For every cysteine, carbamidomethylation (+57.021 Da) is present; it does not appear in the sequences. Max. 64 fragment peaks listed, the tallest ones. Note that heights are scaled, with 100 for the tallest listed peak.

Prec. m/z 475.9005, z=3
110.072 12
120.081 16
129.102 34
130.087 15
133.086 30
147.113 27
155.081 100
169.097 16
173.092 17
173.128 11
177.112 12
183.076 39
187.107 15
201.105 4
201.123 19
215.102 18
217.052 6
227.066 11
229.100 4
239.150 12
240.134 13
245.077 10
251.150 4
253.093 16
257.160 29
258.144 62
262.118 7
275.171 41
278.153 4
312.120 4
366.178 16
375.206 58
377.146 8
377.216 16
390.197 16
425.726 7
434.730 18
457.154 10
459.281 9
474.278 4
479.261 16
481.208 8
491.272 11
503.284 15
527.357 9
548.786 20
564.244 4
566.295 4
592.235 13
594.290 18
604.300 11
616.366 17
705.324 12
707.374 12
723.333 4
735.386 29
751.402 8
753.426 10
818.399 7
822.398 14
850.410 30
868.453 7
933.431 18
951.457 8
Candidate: EAEDLDHLIDQK 99%
Modifications: none
Monoisotopic mass: 1424.6783 Da
Mass error: +0.9 ppm
Matched intensity: 44%
Bond coverage: 9 of 11
Stretches of unproven order: E1-E3
Peak annotations:
258.144	y2-NH3
275.171	y2
183.076	b2-H2O
129.102	y1-H2O
257.160	y2-H2O
147.113	y1
548.786	y9++
434.730	y7++
173.092	a2
616.366	y5
377.216	y6++
366.178	int LDH
390.197	y3
479.261	int LDHL
130.087	y1-NH3
503.284	y4
110.072	imm. H
491.272	y8++
604.300	y10-H2O++
753.426	y6
481.208	int DLDH
425.726	y7-H2O++
868.453	y7
312.120	b3-H2O
Likely interfering peptide: VDFNVPMK, 2+, precursor 475.24. Ions: b2 215.102, y2 278.153, y3 375.206, y4 474.278, y6 735.386, y7 850.410

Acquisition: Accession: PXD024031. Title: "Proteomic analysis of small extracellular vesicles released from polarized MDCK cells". Taxon: Canis lupus familiaris. Conditions of this sample: strain: MDCK; material: small extracellular vesicles (100,000 g pellet) from conditioned medium; medium: culture medium without fetal bovine serum. The peptides come from proteins digested with trypsin. The instrument in this experiment was Q Exactive.